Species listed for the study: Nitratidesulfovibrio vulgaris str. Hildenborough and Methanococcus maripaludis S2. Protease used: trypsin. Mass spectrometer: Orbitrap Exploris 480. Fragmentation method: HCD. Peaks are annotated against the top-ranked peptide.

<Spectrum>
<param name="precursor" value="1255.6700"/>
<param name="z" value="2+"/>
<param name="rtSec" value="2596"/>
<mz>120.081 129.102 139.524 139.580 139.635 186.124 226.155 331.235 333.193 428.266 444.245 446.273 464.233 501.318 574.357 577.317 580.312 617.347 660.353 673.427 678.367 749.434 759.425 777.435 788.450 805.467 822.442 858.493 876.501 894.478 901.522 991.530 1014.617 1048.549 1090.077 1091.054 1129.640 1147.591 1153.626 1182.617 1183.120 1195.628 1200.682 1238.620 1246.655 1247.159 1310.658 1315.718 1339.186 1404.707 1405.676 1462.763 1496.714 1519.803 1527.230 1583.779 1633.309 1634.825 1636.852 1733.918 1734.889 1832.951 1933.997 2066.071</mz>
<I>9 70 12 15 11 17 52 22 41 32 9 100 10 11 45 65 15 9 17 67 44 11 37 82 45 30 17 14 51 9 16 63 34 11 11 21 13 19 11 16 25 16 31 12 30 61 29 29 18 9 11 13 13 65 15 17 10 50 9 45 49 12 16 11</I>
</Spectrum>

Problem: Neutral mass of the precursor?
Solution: 2509.325 Da = 2 × (m/z − 1.00728).

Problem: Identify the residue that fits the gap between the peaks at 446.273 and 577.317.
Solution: The gap equals 131.044 and corresponds to methionine (M), which has a residue mass of 131.040.

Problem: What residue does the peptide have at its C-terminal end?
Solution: K, lysine.

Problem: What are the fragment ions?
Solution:
331.235,y3
574.357,y5
673.427,y6
788.450,y7
901.522,y8
1014.617,y9
1129.640,y10
1200.682,y11
1315.718,y12
1462.763,y13
1519.803,y14
1634.825,y15
1733.918,y16
1832.951,y17
1933.997,y18
1153.626,y21²⁺
333.193,b3
446.273,b4
577.317,b5
678.367,b6
777.435,b7
876.501,b8
991.530,b9
1048.549,b10
1195.628,b11
1310.658,b12
1496.714,b14
1182.617,b22²⁺
129.102,y1-H2O
428.266,b4-H2O
660.353,b6-H2O
759.425,b7-H2O
858.493,b8-H2O
1246.655,p-H2O²⁺
1247.159,p-NH3²⁺
186.124,internal-GK
120.081,imm(F)
1183.120,b22²⁺ iso1

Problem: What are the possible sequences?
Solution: FGKLMTVVDGFDADLIDVKDLAK
P(correct): 0.99

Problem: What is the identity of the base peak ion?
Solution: m/z 446.273, ion b4, the first 4 residues (FGKL), charge 1+.